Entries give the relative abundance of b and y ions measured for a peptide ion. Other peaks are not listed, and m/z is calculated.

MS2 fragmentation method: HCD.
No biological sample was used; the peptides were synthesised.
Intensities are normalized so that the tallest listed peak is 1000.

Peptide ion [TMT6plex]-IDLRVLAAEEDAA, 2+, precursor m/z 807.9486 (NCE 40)
161.0921 / 140 y2; 276.1190 / 20 y3; 343.2543 / 170 b1
458.2812 / 880 b2; 470.3131 / 170 b6^2+; 505.8316 / 200 b7^2+
541.3502 / 130 b8^2+; 571.3653 / 100 b3; 605.8715 / 380 b9^2+
670.3928 / 180 b10^2+; 727.9062 / 1000 b11^2+; 763.4248 / 80 b12^2+
826.5348 / 20 b5; 1010.6560 / 50 b7; 1157.6161 / 460 y11
1210.7357 / 50 b9; 1272.6431 / 50 y12; 1454.8052 / 30 b11

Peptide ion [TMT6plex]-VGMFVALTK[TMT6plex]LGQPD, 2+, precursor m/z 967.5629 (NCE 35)
231.0975 / 310 y2; 329.2386 / 600 b1; 386.2601 / 330 b2
517.3006 / 520 b3; 664.3690 / 510 b4; 703.4357 / 490 b9^2+
759.9777 / 310 b10^2+; 763.4374 / 450 b5; 788.4885 / 360 b11^2+
834.4745 / 450 b6; 852.5178 / 1000 b12^2+; 886.5195 / 150 y6
947.5586 / 310 b7; 987.5672 / 170 y7; 1048.6062 / 150 b8
1100.6512 / 140 y8; 1171.6884 / 140 y9; 1605.8872 / 90 y13

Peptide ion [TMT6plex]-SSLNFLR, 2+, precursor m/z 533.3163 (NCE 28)
175.1190 / 960 y1; 288.2030 / 50 y2; 317.2022 / 100 b1
404.2343 / 130 b2; 435.2714 / 40 y3; 517.3184 / 160 b3
549.3143 / 50 y4; 631.3613 / 830 b4; 662.3984 / 60 y5
749.4304 / 200 y6; 778.4297 / 1000 b5; 891.5137 / 540 b6

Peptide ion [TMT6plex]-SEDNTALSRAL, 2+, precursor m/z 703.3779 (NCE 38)
132.1019 / 100 y1; 203.1390 / 180 y2; 317.2022 / 340 b1
359.2401 / 120 y3; 559.3562 / 100 y5; 561.2718 / 1000 b3
602.3120 / 600 b9^2+; 630.3933 / 150 y6; 637.8306 / 160 b10^2+
675.3147 / 290 b4; 731.4410 / 120 y7; 776.3624 / 410 b5
845.4839 / 710 y8; 847.3995 / 740 b6; 960.4836 / 370 b7
1047.5156 / 100 b8; 1089.5535 / 130 y10; 1203.6167 / 20 b9

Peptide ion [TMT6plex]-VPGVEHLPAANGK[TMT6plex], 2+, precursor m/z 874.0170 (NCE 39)
329.2386 / 520 b1; 376.2757 / 70 y1; 424.7450 / 30 b6^2+
426.2914 / 20 b2; 433.2972 / 110 y2; 483.3128 / 50 b3
547.3401 / 110 y3; 582.3813 / 60 b4; 618.3773 / 90 y4
689.4144 / 60 y5; 709.9013 / 80 y12^2+; 711.4238 / 130 b5
786.4671 / 1000 y6; 848.4828 / 190 b6; 899.5512 / 150 y7
961.5668 / 90 b7; 1036.6101 / 60 y8; 1165.6527 / 30 y9
1418.7953 / 120 y12

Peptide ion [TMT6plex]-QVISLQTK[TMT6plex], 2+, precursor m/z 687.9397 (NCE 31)
358.2288 / 1000 b1; 376.2757 / 350 y1; 457.2972 / 1000 b2
477.3234 / 430 y2; 570.3813 / 800 b3; 605.3820 / 460 y3
657.4133 / 410 b4; 718.4661 / 310 y4; 770.4974 / 250 b5
805.4981 / 920 y5; 898.5559 / 280 b6; 918.5822 / 740 y6
999.6036 / 150 b7; 1017.6506 / 660 y7

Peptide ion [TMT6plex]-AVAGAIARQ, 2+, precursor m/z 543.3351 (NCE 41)
147.0764 / 130 y1; 301.2073 / 320 b1; 303.1775 / 40 y2
374.2146 / 50 y3; 400.2757 / 210 b2; 470.3005 / 150 b8^2+
471.3128 / 130 b3; 487.2987 / 60 y4; 528.3343 / 420 b4
558.3358 / 110 y5; 599.3714 / 1000 b5; 615.3573 / 90 y6
686.3944 / 170 y7; 712.4555 / 300 b6; 783.4926 / 130 b7
785.4628 / 190 y8

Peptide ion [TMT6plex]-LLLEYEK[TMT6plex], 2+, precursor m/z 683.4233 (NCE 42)
343.2543 / 1000 b1; 376.2757 / 430 y1; 456.3383 / 620 b2
505.3183 / 180 y2; 569.4224 / 260 b3; 668.3817 / 200 y3
698.4650 / 270 b4; 797.4243 / 120 y4; 861.5283 / 50 b5
910.5083 / 90 y5; 990.5709 / 30 b6; 1023.5924 / 70 y6

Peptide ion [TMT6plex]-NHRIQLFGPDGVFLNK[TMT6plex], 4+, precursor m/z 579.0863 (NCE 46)
319.1902 / 60 b3^2+; 344.2131 / 60 b1; 375.7322 / 40 b4^2+
376.2757 / 430 y1; 439.7615 / 220 b5^2+; 481.2720 / 50 b2
490.3187 / 1000 y2; 496.3036 / 190 b6^2+; 569.8378 / 240 b7^2+
598.3485 / 400 b8^2+; 603.4027 / 310 y3; 637.3732 / 30 b3
646.8749 / 30 b9^2+; 704.3884 / 770 b10^2+; 732.8991 / 500 b11^2+
750.4572 / 140 b4; 782.4333 / 40 b12^2+; 878.5158 / 40 b5
991.5999 / 40 b6; 1138.6683 / 30 b7; 1195.6897 / 50 b8
1407.7694 / 50 b10; 1464.7909 / 20 b11

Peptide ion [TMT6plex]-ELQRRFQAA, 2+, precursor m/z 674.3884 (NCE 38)
161.0921 / 80 y2; 359.2128 / 500 b1; 378.7319 / 70 b4^2+
456.7825 / 310 b5^2+; 472.2969 / 230 b2; 495.2856 / 1000 y8^2+
530.3167 / 150 b6^2+; 592.3202 / 340 y5; 594.3459 / 510 b7^2+
600.3555 / 330 b3; 629.8645 / 390 b8^2+; 748.4213 / 100 y6
756.4565 / 110 b4; 876.4799 / 50 y7; 989.5639 / 140 y8

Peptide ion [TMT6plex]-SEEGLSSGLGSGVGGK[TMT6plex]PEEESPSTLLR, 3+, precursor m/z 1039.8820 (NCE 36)
175.1190 / 800 y1; 288.2030 / 100 y2; 317.2022 / 300 b1
446.2448 / 500 b2; 575.2874 / 500 b3; 632.3089 / 400 b4
686.4196 / 300 y6; 745.3929 / 500 b5; 773.4516 / 600 y7
832.4250 / 300 b6; 836.4594 / 100 y13^2+; 864.9701 / 300 y14^2+
902.4942 / 300 y8; 919.4570 / 200 b7; 931.0070 / 600 b16^2+
943.0151 / 100 y16^2+; 976.4785 / 400 b8; 1015.0418 / 100 y18^2+
1031.5367 / 300 y9; 1089.5625 / 300 b9; 1146.5840 / 100 b10
1233.6160 / 100 b11; 1257.6321 / 1000 y11; 1290.6375 / 200 b12
1389.7059 / 100 b13; 1472.2635 / 100 b26^2+

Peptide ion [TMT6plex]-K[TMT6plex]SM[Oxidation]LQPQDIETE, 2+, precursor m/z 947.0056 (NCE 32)
148.0604 / 84 y1; 249.1081 / 147 y2; 378.1507 / 21 y3
580.3491 / 42 b6^2+; 587.4281 / 126 b1; 644.3784 / 147 b7^2+
674.4601 / 63 b2; 701.8918 / 1000 b8^2+; 758.4339 / 168 b9^2+
821.4955 / 42 b3; 822.9552 / 211 b10^2+; 831.3730 / 221 y7
873.4791 / 53 b11^2+; 934.5796 / 105 b4; 1062.6382 / 358 b5
1287.7495 / 21 b7; 1402.7765 / 32 b8